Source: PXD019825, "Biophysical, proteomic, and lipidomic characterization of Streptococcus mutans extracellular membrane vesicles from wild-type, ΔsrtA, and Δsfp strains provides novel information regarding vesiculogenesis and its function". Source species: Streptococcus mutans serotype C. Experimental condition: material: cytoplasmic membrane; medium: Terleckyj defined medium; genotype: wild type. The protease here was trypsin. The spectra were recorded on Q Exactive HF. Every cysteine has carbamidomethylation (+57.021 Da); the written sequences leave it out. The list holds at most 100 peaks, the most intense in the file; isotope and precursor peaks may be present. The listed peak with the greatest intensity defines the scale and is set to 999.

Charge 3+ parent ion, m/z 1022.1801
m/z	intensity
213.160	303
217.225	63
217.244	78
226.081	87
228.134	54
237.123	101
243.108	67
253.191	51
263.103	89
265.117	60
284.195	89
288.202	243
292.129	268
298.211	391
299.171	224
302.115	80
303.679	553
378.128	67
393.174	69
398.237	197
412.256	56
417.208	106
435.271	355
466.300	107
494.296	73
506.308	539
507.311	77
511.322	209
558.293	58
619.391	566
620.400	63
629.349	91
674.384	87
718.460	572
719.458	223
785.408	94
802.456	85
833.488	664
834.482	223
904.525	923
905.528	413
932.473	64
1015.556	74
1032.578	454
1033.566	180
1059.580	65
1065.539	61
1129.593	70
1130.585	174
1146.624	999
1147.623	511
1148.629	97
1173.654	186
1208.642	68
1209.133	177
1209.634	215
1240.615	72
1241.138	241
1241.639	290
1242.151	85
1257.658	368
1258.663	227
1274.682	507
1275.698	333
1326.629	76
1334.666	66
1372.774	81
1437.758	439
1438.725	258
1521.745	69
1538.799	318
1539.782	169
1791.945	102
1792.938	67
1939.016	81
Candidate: LVANLYQFDFDSLTYQNQADVLAFIR [90%]
Elemental formula: C142H210N34O42
Backbone bonds with an ion: 19 of 25
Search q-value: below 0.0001
Species: Streptococcus mutans
Observed mass: 3063.518 Da
Order not fixed by the main ion series: L1-V2, F8-D11, S12-L13, I25-R26
Fragment assignments: 213.160 -> b2; 228.134 -> internal NL; 237.123 -> internal TY-CO; 243.108 -> internal QN; 263.103 -> internal FD; 265.117 -> internal TY; 284.195 -> b3; 288.202 -> y2; 292.129 -> internal YQ; 299.171 -> internal ANL; 378.128 -> internal DFD; 393.174 -> internal TYQ; 398.237 -> b4; 435.271 -> y3; 494.296 -> b5-NH3; 506.308 -> y4; 507.311 -> y4 M+1; 511.322 -> b5; 619.391 -> y5; 620.400 -> y5 M+1; 674.384 -> b6; 718.460 -> y6; 719.458 -> y6 M+1; 785.408 -> b7-NH3; 802.456 -> b7; 833.488 -> y7; 904.525 -> y8; 905.528 -> y8 M+1; 932.473 -> b8-NH3; 1015.556 -> y9-NH3; 1032.578 -> y9; 1129.593 -> y10-NH3; 1146.624 -> y10; 1147.623 -> y10 M+1; 1148.629 -> y10 M+2; 1257.658 -> y11-NH3; 1258.663 -> y11-NH3 M+1; 1274.682 -> y11; 1326.629 -> b11; 1437.758 -> y12; 1521.745 -> y13-NH3; 1538.799 -> y13